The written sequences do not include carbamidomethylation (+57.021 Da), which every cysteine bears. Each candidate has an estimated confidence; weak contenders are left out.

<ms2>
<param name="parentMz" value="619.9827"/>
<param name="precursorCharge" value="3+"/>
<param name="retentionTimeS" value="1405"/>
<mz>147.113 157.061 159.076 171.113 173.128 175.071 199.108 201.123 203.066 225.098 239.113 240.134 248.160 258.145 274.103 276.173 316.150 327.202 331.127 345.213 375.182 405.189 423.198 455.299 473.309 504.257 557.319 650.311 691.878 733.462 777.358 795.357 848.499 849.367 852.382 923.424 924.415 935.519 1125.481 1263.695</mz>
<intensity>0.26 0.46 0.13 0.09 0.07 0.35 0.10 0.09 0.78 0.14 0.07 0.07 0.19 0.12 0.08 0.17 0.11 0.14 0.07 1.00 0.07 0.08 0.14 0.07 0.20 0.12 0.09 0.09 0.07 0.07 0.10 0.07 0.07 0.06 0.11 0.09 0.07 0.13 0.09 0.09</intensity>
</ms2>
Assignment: SDAPSHTVQSDIFKPTK 99%
Chemical formula: C81H128N22O28; Calculated mass: 1856.9268 Da; Cleavages seen: 10 of 16; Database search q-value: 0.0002; Source protein: Isocitrate dehydrogenase [NAD] subunit 1, mitochondrial (MMYC01_208299, A0A175VWD8); Measured neutral mass: 1856.926 Da; Order not fixed by the main ion series: S1-D2, P4-H6, T7-V8, S10-D11, I12-F13
Ion assignments: 147.11 -> y1 | 248.16 -> y2 | 345.21 -> y3 | 473.31 -> y4 | 733.46 -> y6 | 935.52 -> y8 | 1263.70 -> y11 | 203.07 -> b2 | 274.10 -> b3 | 795.36 -> b8 | 923.42 -> b9 | 1125.48 -> b11 | 327.20 -> y3-H2O | 455.30 -> y4-H2O | 691.88 -> y12-H2O 2+ | 777.36 -> b8-H2O | 175.07 -> a2 | 171.11 -> int. PT-CO | 173.13 -> int. TV-CO | 199.11 -> int. PT | 201.12 -> int. TV | 225.10 -> int. SH | 239.11 -> int. HT | 276.17 -> int. FK | 316.15 -> int. SDI | 331.13 -> int. QSD | 423.20 -> int. PSHT

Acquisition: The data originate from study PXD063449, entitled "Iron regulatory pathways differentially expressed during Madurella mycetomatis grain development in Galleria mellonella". Sample from Madurella mycetomatis. Recorded for this sample: strain: MM55; material: mycelia; treatment: iron limitation; time: 7 days; medium: iron-deplete yeast nitrogen base with glucose and glutamine, pH 6.5; extract: SDS lysate, FASP tryptic digest. Proteins were cut into peptides with trypsin. The instrument in this experiment was Q Exactive; ions were fragmented by HCD.